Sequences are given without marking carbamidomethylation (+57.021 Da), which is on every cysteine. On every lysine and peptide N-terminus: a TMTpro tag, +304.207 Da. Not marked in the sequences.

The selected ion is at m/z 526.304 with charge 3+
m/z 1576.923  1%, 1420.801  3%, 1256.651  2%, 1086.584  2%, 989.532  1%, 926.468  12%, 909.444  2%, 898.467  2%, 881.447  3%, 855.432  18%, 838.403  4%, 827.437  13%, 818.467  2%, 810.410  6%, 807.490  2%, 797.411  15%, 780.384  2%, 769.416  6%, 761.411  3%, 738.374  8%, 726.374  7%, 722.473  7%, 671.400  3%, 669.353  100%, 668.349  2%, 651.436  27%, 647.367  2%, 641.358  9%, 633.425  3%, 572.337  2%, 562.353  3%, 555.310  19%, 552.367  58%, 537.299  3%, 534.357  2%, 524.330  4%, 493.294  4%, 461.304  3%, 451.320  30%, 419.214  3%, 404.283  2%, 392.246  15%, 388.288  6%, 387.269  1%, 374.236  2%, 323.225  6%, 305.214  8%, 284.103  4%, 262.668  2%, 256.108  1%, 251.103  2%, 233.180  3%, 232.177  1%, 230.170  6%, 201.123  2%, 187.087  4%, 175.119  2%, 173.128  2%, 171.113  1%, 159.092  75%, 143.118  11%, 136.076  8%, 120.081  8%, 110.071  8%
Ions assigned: 669.35 (b3), 159.09 (imm W), 552.37 (y2), 451.32 (y1), 651.44 (y3), 555.31 (b2), 855.43 (b4), 392.25 (b1), 827.44 (a4), 926.47 (b5), 143.12 (AV-CO internal), 641.36 (a3), 305.21 (cleaved tag), 136.08 (imm Y), 722.47 (y4), 838.40 (b4-NH3), 633.43 (y3-H2O), 537.30 (b2-H2O), 534.36 (y2-H2O), 909.44 (b5-NH3), 173.13 (VT-CO internal), 201.12 (VT internal), 898.47 (a5), 171.11 (AV internal)
Sequences that fit:
1. SYNWAVTK - secure
Modified residues: only the fixed ones
Molecular formula: C61[13C]14H115N13[15N]4O19
Calculated mass: 1575.8906 Da
Explained intensity: 75%
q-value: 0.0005

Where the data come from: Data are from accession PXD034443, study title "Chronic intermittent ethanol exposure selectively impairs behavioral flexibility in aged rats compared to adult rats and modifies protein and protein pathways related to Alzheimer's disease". Sample species: Rattus norvegicus. The sample was digested using trypsin. The instrument was Q Exactive HF.